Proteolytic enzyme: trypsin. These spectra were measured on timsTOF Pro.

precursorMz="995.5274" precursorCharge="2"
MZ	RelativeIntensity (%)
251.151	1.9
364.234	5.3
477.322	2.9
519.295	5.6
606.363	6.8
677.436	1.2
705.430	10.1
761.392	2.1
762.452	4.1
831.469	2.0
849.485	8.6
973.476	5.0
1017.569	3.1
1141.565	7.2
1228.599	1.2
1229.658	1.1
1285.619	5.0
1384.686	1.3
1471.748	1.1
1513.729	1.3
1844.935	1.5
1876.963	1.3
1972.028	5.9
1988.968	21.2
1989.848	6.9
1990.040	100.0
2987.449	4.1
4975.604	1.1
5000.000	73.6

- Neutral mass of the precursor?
  First m/z − 1.00728, then × 2: 1989.040 Da.

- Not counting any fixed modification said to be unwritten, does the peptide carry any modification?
  No, nothing to report.

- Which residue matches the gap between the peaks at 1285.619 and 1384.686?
  Peak-to-peak difference 99.067; matches valine (V), residue mass 99.068.

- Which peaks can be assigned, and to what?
  519.295 is y4, 761.392 is y6 +NQ, 973.476 is y8 +PD, 1141.565 is y10 +PA, 1228.599 is y11 +S, 1285.619 is y12 +G, 1384.686 is y13 +V, 1513.729 is y14 +E, 1876.963 is y17 +HII, 251.151 is b2 +LH, 364.234 is b3 +I, 477.322 is b4 +I, 606.363 is b5 +E, 705.430 is b6 +V, 762.452 is b7 +G, 849.485 is b8 +S, 1017.569 is b10 +PA, 1229.658 is b12 +PD, 1471.748 is b14 +NQ, 831.469 is b8-H2O, 677.436 is a6, 1990.040 is precursor

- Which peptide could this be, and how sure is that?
  LHIIEVGSPAPDNQPFQK
Probability correct: 99%

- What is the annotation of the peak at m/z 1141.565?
  For m/z 1141.565, the assignment is y10: the last 10 residues (PAPDNQPFQK), charge 1+.

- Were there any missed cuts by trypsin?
  Count: 0.